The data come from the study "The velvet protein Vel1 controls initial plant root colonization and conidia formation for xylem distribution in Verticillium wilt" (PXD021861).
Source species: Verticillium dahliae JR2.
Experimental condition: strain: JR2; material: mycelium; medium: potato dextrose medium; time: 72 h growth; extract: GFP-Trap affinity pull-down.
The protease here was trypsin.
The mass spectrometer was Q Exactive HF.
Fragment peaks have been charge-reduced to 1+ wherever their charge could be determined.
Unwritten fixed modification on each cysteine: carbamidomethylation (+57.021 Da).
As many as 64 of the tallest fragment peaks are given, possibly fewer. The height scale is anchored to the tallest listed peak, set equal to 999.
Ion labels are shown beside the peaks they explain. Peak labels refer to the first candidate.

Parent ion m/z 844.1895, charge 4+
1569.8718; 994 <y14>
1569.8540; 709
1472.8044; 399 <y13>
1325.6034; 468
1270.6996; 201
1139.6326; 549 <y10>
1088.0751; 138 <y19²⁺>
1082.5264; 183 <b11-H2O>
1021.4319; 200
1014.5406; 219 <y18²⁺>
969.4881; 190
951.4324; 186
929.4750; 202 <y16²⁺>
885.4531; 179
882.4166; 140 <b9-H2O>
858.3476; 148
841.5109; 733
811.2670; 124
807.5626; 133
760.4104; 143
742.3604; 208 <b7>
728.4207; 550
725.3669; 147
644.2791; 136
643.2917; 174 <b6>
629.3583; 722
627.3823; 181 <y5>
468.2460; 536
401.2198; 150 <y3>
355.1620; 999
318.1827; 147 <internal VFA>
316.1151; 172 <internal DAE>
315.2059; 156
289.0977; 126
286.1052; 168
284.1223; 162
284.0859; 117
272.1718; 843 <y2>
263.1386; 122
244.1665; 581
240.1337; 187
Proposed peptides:
  VLDAEDVASSIVFAVCQPPHVAVNEVLIEPR [strong, 90%]
Mods: only the fixed ones | Formula: C150H241N39O47S | Calculated mass: 3372.7388 Da | Intensity explained: 37% | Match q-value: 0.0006 | Measured neutral mass: 3372.729 Da